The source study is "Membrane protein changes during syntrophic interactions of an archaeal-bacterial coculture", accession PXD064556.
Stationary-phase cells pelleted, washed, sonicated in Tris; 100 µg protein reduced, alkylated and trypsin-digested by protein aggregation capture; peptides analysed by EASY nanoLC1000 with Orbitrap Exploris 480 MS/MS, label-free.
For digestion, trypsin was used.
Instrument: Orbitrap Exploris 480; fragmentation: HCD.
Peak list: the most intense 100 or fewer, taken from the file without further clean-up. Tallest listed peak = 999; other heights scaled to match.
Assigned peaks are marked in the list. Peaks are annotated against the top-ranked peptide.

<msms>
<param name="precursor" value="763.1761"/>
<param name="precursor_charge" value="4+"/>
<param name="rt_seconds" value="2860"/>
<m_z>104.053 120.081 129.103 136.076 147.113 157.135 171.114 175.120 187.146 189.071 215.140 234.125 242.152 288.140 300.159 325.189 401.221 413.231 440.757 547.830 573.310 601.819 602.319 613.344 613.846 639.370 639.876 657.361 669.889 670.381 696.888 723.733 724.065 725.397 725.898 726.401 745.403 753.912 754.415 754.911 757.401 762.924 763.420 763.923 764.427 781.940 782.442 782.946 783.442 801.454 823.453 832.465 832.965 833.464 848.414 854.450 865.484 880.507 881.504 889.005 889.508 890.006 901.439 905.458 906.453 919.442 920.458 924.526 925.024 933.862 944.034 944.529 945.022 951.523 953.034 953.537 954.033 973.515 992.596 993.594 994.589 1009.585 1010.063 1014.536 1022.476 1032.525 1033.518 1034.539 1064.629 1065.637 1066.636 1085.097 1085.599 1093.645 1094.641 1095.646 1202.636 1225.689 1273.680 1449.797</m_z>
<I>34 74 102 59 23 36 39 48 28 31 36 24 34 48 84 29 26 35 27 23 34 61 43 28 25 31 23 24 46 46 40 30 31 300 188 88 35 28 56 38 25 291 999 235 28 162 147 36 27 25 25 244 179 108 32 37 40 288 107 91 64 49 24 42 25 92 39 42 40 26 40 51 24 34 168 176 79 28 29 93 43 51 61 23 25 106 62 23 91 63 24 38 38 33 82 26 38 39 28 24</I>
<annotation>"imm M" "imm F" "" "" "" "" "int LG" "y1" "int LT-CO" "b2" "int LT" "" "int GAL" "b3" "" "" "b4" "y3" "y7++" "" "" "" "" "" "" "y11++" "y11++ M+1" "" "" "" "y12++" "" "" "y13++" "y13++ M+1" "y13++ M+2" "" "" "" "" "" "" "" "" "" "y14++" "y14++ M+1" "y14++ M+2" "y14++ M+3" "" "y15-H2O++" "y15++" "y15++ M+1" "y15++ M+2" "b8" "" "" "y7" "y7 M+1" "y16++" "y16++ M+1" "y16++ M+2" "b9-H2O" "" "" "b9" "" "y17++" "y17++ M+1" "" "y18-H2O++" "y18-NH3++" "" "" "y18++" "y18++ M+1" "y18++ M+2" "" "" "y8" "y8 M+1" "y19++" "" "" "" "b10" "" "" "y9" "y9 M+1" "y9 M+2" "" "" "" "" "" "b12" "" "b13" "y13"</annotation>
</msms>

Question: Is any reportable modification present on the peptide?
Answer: No modification to report.

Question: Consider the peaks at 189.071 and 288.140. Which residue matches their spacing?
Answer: For a gap of 99.069, the match is valine (V), with residue mass 99.068.

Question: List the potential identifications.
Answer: MGVLFQDGALLGALTLGDNVALPLKEHTR
Reliability: very high
Could also be: n/a